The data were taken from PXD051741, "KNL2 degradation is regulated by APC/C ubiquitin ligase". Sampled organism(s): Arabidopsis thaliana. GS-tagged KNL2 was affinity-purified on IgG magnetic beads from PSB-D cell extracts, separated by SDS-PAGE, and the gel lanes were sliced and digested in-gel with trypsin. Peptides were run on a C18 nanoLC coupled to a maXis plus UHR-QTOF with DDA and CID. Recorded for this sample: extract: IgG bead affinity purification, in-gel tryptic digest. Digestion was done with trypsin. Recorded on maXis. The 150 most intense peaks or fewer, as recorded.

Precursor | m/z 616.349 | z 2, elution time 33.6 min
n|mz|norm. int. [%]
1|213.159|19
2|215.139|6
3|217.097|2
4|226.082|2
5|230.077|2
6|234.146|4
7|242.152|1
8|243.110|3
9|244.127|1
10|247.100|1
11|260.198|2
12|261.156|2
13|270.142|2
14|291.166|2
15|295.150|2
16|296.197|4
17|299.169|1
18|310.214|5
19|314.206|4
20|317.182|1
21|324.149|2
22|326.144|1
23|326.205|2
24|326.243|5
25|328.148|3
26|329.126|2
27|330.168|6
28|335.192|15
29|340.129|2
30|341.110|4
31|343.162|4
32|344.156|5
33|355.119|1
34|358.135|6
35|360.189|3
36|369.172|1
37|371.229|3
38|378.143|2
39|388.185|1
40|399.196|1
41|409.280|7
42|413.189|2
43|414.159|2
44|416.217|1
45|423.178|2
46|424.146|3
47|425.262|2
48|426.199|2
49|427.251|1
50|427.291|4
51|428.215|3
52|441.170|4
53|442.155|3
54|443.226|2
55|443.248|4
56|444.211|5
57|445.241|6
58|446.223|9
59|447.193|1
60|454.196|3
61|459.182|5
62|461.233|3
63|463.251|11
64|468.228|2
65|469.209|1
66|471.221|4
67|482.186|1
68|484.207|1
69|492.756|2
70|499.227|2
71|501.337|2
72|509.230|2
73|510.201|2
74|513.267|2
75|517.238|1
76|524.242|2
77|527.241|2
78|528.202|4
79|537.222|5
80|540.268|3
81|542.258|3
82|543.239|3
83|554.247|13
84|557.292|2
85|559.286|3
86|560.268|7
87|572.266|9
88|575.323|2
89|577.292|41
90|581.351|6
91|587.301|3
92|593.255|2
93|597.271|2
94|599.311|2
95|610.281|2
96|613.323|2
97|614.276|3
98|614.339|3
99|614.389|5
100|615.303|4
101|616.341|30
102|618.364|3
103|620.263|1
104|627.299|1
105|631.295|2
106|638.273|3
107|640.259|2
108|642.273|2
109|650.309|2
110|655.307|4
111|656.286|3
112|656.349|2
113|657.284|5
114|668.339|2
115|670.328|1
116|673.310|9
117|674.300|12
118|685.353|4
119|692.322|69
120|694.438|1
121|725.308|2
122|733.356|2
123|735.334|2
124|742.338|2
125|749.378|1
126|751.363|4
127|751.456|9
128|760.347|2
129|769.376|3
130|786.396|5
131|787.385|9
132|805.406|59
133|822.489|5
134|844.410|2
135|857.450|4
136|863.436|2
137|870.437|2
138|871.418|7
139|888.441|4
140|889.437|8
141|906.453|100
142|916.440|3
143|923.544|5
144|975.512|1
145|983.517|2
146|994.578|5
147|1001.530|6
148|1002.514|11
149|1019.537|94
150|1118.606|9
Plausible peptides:
- IVITIDNQTSK, probability 99%
Modifications: none | Monoisotopic mass: 1230.6820 Da | Bonds covered: 9 of 10
Identified fragments: 213.159 b2; 215.139 IT internal; 230.077 DN internal; 234.146 y2; 243.110 NQ internal; 296.197 VIT-H2O internal; 314.206 VIT internal; 317.182 y3-H2O; 326.144 NQT-H2O internal; 326.243 b3; 330.168 TID internal; 335.192 y3; 343.162 IDN internal; 344.156 NQT internal; 358.135 DNQ internal; 409.280 b4-H2O; 427.291 b4; 443.248 ITID internal; 444.211 TIDN internal; 445.241 y4-H2O; 446.223 y4-NH3; 459.182 DNQT internal; 463.251 y4; 471.221 IDNQ internal; 559.286 y5-H2O; 560.268 y5-NH3; 577.292 y5; 692.322 y6; 805.406 y7; 888.441 y8-H2O; 906.453 y8; 1001.530 y9-H2O; 1002.514 y9-NH3; 1019.537 y9; 1118.606 y10